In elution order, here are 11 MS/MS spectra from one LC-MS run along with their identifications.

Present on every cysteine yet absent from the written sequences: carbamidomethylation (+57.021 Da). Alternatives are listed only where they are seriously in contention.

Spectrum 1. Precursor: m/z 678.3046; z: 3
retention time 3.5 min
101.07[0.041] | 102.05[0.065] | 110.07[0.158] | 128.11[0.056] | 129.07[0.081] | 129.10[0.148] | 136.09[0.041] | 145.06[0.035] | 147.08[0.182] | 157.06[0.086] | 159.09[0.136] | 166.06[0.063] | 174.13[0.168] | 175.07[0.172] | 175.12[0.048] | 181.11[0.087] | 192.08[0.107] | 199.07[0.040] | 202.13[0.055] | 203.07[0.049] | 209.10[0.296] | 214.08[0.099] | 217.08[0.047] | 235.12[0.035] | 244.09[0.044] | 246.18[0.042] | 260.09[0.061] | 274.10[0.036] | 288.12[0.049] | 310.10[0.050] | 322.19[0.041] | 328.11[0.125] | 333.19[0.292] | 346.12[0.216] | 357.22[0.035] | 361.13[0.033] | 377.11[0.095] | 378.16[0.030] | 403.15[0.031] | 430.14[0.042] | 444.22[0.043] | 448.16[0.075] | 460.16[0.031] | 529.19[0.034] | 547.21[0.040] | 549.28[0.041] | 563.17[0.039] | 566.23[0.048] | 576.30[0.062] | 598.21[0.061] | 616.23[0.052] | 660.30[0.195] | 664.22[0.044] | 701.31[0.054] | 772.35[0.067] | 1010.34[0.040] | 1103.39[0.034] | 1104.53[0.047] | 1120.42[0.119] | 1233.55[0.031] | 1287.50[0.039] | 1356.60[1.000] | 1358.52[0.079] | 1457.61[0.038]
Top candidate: AHQDNPHEGEDQVSDQVK (strong, 90%)
Molecular formula: C82H125N27O34 | Calculated mass: 2031.8882 Da
Fragment assignments:
209.10	b2+
110.07	imm. H
129.10	y1-H2O+
181.11	a2+
1358.52	b12+
102.05	imm. E
576.30	y5+
566.23	b5+
1104.53	y10+
246.18	y2+
101.07	imm. Q
1457.61	b13+
357.22	y3-NH3+
1233.55	y11+

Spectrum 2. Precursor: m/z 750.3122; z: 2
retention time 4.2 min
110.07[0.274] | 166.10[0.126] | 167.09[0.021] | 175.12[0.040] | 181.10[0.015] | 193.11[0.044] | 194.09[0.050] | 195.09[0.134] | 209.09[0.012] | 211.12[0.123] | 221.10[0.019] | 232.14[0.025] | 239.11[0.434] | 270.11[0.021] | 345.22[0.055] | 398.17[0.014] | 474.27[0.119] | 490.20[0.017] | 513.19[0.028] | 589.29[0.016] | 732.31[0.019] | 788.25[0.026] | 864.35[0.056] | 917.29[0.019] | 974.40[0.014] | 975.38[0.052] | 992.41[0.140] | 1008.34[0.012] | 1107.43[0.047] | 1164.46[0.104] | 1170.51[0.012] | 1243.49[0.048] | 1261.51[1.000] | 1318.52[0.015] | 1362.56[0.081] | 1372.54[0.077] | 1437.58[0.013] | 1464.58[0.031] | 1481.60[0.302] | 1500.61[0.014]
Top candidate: HTPGDQDCDELGR (very strong, 99%)
Molecular formula: C58H90N20O25S | Calculated mass: 1498.6107 Da
Fragment assignments:
1261.51	y11+
239.11	b2+
110.07	imm. H
992.41	y8+
211.12	a2+
474.27	y4+
1164.46	y10+
1362.56	y12+
864.35	y7+
345.22	y3+
975.38	y8-NH3+
1243.49	y11-H2O+
1107.43	y9+
175.12	y1+
513.19	PGDQD internal
232.14	y2+
270.11	PGD internal
221.10	b2-H2O+
490.20	b5-H2O+
589.29	y5+
974.40	y8-H2O+
1008.34	b9-H2O+

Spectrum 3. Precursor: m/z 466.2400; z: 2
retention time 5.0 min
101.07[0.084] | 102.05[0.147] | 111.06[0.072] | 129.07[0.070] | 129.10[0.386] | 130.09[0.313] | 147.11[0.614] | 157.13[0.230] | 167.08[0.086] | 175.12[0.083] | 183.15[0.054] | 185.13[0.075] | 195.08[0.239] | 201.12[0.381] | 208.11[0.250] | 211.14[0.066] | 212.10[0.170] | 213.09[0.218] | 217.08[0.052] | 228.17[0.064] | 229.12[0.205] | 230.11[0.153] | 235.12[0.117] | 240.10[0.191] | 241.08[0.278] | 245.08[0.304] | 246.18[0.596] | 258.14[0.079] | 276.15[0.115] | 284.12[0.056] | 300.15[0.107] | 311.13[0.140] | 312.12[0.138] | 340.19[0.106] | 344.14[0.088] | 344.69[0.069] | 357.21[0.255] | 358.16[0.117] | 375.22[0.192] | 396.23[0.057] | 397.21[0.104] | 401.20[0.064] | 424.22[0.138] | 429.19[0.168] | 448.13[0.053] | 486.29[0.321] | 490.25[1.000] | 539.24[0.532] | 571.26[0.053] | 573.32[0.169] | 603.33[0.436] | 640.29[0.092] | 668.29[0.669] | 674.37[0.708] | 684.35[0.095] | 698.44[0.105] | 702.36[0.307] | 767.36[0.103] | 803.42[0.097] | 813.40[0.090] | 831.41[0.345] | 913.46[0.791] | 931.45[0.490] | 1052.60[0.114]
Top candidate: QEAIDEVK (very strong, 99%)
Molecular formula: C39H66N10O16 | Calculated mass: 930.4658 Da
Fragment assignments:
490.25	y4+
674.37	y6+
668.29	b6-H2O+
147.11	y1+
246.18	y2+
539.24	b5-H2O+
603.33	y5+
129.10	y1-H2O+
201.12	ID-CO internal
130.09	y1-NH3+
245.08	DE internal
241.08	b2-NH3+
357.21	y3-H2O+
157.13	AI-CO internal
229.12	ID internal
375.22	y3+
240.10	b2-H2O+
429.19	EAID internal
230.11	a2+
102.05	imm. E
311.13	b3-H2O+
312.12	b3-NH3+
424.22	b4-H2O+
358.16	IDE internal
300.15	AID internal
767.36	b7-H2O+
803.42	y7+
344.14	DEV internal
101.07	a1+
185.13	AI internal
228.17	y2-H2O+
217.08	DE-CO internal

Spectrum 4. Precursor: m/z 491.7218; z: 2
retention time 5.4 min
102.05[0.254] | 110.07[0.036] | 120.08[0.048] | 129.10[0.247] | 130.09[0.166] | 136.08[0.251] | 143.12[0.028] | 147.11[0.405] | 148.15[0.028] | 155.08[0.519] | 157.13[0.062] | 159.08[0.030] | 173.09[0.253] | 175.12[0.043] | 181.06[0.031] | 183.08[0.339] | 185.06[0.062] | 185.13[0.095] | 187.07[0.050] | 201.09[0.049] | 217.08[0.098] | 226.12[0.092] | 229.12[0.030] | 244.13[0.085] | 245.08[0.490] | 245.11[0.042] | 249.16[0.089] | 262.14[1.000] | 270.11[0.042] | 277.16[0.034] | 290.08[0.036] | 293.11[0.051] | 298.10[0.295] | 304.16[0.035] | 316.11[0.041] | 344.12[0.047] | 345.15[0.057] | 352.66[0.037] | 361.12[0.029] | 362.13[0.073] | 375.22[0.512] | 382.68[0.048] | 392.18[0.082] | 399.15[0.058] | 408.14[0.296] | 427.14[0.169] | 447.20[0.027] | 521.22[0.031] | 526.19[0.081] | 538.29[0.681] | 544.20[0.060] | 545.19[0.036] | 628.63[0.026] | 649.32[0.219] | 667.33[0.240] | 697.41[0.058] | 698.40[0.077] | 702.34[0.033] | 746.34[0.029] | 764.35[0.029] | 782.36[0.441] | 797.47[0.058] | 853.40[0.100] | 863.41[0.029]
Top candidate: EADEYLDK (very strong, 99%)
Molecular formula: C42H63N9O18 | Calculated mass: 981.4291 Da
Fragment assignments:
262.14	y2+
538.29	y4+
375.22	y3+
245.08	DE internal
782.36	y6+
147.11	y1+
183.08	b2-H2O+
298.10	b3-H2O+
102.05	a1+
173.09	a2+
136.08	imm. Y
129.10	y1-H2O+
667.33	y5+
649.32	y5-H2O+
427.14	b4-H2O+
130.09	y1-NH3+
853.40	y7+
217.08	DE-CO internal
249.16	YL-CO internal
244.13	y2-H2O+
392.18	YLD internal
293.11	EY internal
187.07	AD internal
201.09	b2+
382.68	y6-H2O++
245.11	y2-NH3+
316.11	b3+
277.16	YL internal
521.22	DEYL internal
229.12	LD internal
159.08	AD-CO internal
764.35	y6-H2O+

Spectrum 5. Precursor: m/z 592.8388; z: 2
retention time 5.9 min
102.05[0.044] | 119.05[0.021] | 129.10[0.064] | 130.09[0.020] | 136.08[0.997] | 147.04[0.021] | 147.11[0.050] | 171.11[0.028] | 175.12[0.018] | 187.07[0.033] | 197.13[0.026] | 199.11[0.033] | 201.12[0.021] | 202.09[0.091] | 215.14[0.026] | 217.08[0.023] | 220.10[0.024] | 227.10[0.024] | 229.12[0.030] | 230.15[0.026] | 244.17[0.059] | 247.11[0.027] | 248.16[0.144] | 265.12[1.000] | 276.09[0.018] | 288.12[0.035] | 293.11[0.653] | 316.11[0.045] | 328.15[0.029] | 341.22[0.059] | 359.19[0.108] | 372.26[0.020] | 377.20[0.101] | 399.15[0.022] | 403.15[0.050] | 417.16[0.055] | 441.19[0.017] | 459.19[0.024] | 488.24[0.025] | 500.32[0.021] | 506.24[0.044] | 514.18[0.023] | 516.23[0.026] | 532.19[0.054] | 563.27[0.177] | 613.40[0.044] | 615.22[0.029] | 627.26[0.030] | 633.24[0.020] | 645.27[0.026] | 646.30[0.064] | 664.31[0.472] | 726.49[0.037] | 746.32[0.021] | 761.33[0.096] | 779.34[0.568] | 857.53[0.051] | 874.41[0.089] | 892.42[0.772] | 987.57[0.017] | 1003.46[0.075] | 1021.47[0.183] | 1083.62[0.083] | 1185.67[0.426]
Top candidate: TPEMIIQKPK (strong, 90%)
Molecular formula: C53H93N13O15S | Calculated mass: 1183.6635 Da
Fragment assignments:
1083.62	y9+
129.10	y1-H2O+
244.17	y2+
857.53	y7+
147.11	y1+
613.40	y5+
102.05	imm. E
726.49	y6+
199.11	b2+
328.15	b3+
171.11	a2+
459.19	b4+
500.32	y4+
372.26	y3+
130.09	y1-NH3+

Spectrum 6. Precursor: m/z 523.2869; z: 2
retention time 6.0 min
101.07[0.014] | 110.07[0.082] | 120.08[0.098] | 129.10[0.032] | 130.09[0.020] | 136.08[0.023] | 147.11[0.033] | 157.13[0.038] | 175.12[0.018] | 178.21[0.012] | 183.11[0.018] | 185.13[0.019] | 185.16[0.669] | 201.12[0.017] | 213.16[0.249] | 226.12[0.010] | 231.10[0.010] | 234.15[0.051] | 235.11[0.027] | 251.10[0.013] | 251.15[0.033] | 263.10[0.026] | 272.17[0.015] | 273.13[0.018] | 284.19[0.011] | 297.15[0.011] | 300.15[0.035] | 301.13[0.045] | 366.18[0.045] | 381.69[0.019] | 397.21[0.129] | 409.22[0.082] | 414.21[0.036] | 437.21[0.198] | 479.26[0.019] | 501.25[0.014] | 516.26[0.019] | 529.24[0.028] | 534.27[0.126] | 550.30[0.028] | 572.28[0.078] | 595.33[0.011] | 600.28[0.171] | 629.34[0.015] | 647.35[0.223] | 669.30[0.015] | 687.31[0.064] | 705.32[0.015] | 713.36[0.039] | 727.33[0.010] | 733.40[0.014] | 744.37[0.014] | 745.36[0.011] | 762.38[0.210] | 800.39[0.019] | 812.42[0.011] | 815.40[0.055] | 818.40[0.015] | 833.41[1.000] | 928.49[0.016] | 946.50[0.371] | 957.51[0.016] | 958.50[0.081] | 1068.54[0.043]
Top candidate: VLADLHYSK (very strong, 99%)
Molecular formula: C48H76N12O14 | Calculated mass: 1044.5604 Da
Fragment assignments:
833.41	y7+
185.16	a2+
946.50	y8+
213.16	b2+
647.35	y5+
762.38	y6+
437.21	ADLH internal
397.21	y3+
534.27	y4+
110.07	imm. H
815.40	y7-H2O+
234.15	y2+
366.18	DLH internal
301.13	HY internal
157.13	LA-CO internal
414.21	LHY internal
300.15	LAD internal
147.11	y1+
251.15	LH internal
129.10	y1-H2O+
529.24	DLHY internal
136.08	imm. Y
130.09	y1-NH3+
381.69	y6++
185.13	LA internal
516.26	y4-H2O+
273.13	HY-CO internal
928.49	y8-H2O+
629.34	y5-H2O+
501.25	LHYS internal
744.37	y6-H2O+
251.10	YS internal
284.19	b3+
812.42	b7+

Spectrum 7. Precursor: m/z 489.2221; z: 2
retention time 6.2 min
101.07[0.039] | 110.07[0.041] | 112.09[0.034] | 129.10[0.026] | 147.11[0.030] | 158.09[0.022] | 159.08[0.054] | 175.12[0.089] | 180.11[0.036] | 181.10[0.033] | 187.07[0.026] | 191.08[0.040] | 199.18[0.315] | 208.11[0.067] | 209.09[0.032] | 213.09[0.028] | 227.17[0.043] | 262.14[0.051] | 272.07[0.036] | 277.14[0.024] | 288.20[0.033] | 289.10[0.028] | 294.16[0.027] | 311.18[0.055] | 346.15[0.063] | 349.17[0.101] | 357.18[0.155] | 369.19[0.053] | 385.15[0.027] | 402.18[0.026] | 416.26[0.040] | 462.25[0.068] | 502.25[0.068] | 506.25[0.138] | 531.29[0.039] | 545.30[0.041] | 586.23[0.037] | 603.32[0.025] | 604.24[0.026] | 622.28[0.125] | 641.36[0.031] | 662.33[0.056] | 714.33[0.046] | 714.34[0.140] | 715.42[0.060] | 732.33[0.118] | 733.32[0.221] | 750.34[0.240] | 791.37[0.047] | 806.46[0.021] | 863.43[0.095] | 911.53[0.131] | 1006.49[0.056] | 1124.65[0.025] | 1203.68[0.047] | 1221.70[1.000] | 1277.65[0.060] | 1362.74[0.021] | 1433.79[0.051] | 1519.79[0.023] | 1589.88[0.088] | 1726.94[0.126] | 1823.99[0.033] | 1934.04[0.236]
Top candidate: DAEMNELR (strong, 90%)
Molecular formula: C38H64N12O16S | Calculated mass: 976.4284 Da
Fragment assignments:
175.12	y1+
662.33	y5+
159.08	a2+
791.37	y6+
531.29	y4+
112.09	imm. R-NH3
288.20	y2+
187.07	b2+
158.09	y1-NH3+

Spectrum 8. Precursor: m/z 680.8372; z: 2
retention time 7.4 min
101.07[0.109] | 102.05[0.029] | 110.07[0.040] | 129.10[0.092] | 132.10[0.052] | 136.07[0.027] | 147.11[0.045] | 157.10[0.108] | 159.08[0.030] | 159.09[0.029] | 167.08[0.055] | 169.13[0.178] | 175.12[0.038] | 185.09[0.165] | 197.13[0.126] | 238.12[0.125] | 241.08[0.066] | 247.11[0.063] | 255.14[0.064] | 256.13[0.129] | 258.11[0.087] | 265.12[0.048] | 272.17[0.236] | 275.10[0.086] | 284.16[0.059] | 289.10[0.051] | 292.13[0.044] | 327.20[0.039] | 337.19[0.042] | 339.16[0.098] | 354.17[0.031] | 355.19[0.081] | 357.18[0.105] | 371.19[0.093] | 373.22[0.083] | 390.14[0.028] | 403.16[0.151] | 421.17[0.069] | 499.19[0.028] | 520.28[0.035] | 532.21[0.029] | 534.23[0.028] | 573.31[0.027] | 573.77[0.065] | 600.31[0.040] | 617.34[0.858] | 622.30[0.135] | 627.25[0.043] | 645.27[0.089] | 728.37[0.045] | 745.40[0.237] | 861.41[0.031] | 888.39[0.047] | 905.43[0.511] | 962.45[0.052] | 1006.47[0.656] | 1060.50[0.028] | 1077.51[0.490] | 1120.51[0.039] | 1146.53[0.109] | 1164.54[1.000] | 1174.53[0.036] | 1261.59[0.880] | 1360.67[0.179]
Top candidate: VPSATCQPFTPR (very strong, 99%)
Molecular formula: C59H93N17O18S | Calculated mass: 1359.6605 Da
Fragment assignments:
1164.54	y10+
1261.59	y11+
617.34	y5+
1006.47	y8+
905.43	y7+
1077.51	y9+
745.40	y6+
272.17	y2+
1360.67	p+
169.13	a2+
185.09	PS internal
622.30	y11-H2O++
256.13	PSA internal
197.13	b2+
238.12	PSA-H2O internal
101.07	imm. Q
1146.53	y10-H2O+
157.10	PS-CO internal
357.18	PSAT internal
645.27	PSATCQ internal
373.22	y3+
355.19	b4+
573.77	y10-H2O++
255.14	y2-NH3+
284.16	b3+
167.08	PS-H2O internal
289.10	CQ internal
888.39	y7-NH3+
728.37	y6-NH3+
337.19	b4-H2O+
600.31	y5-NH3+
327.20	a4+
175.12	y1+
520.28	y4+
159.08	SA internal
390.14	TCQ internal

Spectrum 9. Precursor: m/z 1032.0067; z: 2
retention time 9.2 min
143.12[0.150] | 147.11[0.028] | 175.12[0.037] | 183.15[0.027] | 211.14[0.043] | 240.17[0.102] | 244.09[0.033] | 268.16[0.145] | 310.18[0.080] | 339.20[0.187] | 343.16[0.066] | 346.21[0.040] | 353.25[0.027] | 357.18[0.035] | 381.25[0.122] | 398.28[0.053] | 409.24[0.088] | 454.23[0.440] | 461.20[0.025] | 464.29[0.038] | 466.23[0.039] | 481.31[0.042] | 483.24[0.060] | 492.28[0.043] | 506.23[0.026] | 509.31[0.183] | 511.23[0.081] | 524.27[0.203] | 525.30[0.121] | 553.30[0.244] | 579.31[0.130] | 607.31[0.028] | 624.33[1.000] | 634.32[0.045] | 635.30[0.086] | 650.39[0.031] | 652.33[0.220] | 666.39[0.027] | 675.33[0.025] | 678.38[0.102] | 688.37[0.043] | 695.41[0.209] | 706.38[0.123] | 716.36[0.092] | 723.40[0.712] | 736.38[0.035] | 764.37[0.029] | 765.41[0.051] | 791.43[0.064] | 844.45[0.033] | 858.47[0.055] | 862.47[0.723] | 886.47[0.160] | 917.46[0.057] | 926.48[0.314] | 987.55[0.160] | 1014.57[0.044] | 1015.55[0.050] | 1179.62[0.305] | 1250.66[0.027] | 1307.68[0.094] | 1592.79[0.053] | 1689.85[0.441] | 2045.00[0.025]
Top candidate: QSGTPPGMGAPGVPGAAGVGGAGGR (strong, 90%)
Molecular formula: C85H139N29O29S | Calculated mass: 2062.0014 Da
Fragment assignments:
1689.85	y21+
926.48	y12+
1179.62	y15+
1307.68	y17+
1592.79	y20+
175.12	y1+
1250.66	y16+

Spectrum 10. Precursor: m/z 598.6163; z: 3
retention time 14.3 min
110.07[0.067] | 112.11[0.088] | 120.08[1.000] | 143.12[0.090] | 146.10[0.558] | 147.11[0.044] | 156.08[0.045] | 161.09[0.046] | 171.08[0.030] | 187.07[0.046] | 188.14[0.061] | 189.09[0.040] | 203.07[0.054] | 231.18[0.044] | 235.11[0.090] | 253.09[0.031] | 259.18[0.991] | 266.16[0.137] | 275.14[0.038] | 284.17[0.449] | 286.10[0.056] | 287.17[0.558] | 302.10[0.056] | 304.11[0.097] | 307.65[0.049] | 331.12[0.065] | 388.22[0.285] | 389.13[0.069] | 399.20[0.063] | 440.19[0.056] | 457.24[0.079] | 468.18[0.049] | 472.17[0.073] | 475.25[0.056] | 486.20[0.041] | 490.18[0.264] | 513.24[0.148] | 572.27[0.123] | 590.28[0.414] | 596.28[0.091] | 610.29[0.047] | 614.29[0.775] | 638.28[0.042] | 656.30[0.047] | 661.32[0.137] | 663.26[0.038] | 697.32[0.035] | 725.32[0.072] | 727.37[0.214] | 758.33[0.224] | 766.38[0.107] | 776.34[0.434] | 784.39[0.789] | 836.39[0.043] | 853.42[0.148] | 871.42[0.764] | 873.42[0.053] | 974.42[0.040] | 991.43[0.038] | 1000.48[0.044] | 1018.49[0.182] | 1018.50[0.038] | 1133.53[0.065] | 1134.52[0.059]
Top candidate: EMLWGSSTQLASDGSPK (strong, 85%)
Molecular formula: C76H120N20O28S | Calculated mass: 1792.8302 Da
Fragment assignments:
590.28	y6+
388.22	y4+
661.32	y7+
572.27	y6-H2O+
1133.53	b10+
147.11	y1+

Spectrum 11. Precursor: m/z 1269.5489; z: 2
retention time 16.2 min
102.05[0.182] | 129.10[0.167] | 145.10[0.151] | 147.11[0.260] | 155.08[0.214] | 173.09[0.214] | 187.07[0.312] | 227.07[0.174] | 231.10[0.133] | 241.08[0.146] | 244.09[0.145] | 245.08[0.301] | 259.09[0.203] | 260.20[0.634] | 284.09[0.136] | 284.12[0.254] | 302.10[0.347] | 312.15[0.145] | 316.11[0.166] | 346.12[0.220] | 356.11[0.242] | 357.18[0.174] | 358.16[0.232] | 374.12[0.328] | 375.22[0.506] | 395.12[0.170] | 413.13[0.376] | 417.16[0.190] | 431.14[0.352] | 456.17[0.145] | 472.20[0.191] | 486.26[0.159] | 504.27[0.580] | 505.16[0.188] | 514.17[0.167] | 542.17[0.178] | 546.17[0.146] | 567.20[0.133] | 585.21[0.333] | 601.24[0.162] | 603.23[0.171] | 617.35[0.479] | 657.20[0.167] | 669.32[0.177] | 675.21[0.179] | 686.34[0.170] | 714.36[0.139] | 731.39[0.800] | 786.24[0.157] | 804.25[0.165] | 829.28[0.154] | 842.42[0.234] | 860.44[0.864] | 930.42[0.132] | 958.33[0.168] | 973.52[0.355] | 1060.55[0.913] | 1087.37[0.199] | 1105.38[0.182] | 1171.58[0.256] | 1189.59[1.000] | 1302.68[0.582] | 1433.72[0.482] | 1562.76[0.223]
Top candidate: ATEDGEEDEEMIESIENLEDLK (very strong, 99%)
Molecular formula: C103H164N24O48S | Calculated mass: 2537.0851 Da
Fragment assignments:
1189.59	y10+
1060.55	y9+
860.44	y7+
731.39	y6+
260.20	y2+
1302.68	y11+
504.27	y4+
375.22	y3+
1433.72	y12+
617.35	y5+
973.52	y8+
431.14	EDGE internal
302.10	EDG internal
585.21	b6-H2O+
374.12	EED internal
187.07	GE internal
245.08	ED internal
147.11	y1+
1171.58	y10-H2O+
284.12	b3-H2O+
356.11	EED-H2O internal
842.42	y7-H2O+
358.16	LED internal
1562.76	y13+
346.12	TED internal
173.09	b2+
155.08	b2-H2O+
259.09	EE internal
1087.37	b10-H2O+
472.20	NLED internal
417.16	b4+
505.16	DEEM internal
1105.38	b10+
102.05	imm. E
227.07	ED-H2O internal
357.18	IEN internal
603.23	b6+
958.33	b9-H2O+
129.10	y1-H2O+
316.11	GEE internal
829.28	b8-H2O+
145.10	a2+
241.08	EE-H2O internal
244.09	EN internal
456.17	b5-H2O+
284.09	EDG-H2O internal
231.10	TE internal

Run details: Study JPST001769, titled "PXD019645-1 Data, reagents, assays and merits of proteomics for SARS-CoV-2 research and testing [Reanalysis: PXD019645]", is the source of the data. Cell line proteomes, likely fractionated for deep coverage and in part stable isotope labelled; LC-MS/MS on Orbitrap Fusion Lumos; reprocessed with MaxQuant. Digest: trypsin. Data were collected on Orbitrap Fusion Lumos.